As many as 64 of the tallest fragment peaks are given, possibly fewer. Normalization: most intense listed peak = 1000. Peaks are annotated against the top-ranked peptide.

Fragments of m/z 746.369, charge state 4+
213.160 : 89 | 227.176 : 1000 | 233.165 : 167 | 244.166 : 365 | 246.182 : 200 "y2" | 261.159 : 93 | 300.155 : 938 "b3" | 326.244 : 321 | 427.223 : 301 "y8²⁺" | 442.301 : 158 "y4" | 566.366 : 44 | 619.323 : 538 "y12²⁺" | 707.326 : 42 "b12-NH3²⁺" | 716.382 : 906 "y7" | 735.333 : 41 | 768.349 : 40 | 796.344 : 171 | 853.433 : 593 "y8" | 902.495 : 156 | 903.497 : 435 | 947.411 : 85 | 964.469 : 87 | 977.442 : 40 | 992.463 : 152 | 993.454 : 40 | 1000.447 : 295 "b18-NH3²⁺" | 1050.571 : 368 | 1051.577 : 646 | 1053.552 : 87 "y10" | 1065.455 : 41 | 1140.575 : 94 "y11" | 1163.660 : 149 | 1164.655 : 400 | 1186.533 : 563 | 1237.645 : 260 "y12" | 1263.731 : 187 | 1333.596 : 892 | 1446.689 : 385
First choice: DALLFWNMRPDASLDPSSLHGGC(+57.02)PVVK
Conf.: 90%
Elemental formula: C132H204N36O39S2
Matched intensity: 39%
Backbone bonds with an ion: 8 of 26
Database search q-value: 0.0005
Source protein: Prolyl 4-hydroxylase 5 (P4H5, Q24JN5)
Protein positions: 248-274
Organism: Arabidopsis thaliana
Stretches of unproven order: D1-L3, L4-D15, S18-L19, G21-C23, P24-V25, V26-K27

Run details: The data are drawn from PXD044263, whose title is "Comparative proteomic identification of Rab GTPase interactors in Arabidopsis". Derived from Arabidopsis thaliana. Experimental condition: strain: Col-0; material: roots; treatment: naphthyl acetic acid; dose: 5 µM; time: 3 days after treatment (17 days growth); medium: 0.3x Murashige and Skoog, 1% sucrose, liquid; extract: anti-GFP co-immunoprecipitation of crosslinked microsomes. The peptides come from proteins digested with trypsin. Mass spectrometer: Q Exactive.